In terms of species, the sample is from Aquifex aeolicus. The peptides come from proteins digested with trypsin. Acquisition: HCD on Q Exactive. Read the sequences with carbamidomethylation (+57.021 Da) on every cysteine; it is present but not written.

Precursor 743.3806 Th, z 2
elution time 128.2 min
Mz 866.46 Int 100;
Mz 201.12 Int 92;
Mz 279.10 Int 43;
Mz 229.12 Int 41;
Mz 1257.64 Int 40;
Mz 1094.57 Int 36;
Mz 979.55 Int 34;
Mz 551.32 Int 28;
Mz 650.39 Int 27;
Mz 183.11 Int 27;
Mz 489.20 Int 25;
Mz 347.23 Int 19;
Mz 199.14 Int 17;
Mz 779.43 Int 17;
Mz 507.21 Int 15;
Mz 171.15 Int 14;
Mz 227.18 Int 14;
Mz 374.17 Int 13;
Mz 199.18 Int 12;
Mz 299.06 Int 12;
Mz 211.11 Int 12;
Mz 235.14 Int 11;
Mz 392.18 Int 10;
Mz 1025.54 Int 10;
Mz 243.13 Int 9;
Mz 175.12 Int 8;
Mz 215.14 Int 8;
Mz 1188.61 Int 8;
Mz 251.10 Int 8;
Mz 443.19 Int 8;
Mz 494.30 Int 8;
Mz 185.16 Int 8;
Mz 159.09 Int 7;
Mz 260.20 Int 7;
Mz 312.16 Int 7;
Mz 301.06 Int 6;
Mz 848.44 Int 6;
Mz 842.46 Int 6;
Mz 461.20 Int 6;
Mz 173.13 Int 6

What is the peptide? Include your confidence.
EVYDISEVGFSIK (99%)

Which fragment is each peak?
mz,ion
201.12,a2
211.11,b2-H2O
229.12,b2
251.10,int YD-CO
260.20,y2
279.10,int YD
347.23,y3
374.17,b3-H2O
392.18,b3
489.20,b4-H2O
494.30,y4
507.21,b4
551.32,y5
650.39,y6
779.43,y7
866.46,y8
979.55,y9
1094.57,y10
1257.64,y11

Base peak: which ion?
The peak at m/z 866.46 belongs to y8, i.e. the last 8 residues (SEVGFSIK), charge 1+.

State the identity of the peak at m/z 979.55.
The peak at m/z 979.55 belongs to y9, i.e. the last 9 residues (ISEVGFSIK), charge 1+.

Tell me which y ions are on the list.
y2, y3, y4, y5, y6, y7, y8, y9, y10 and y11.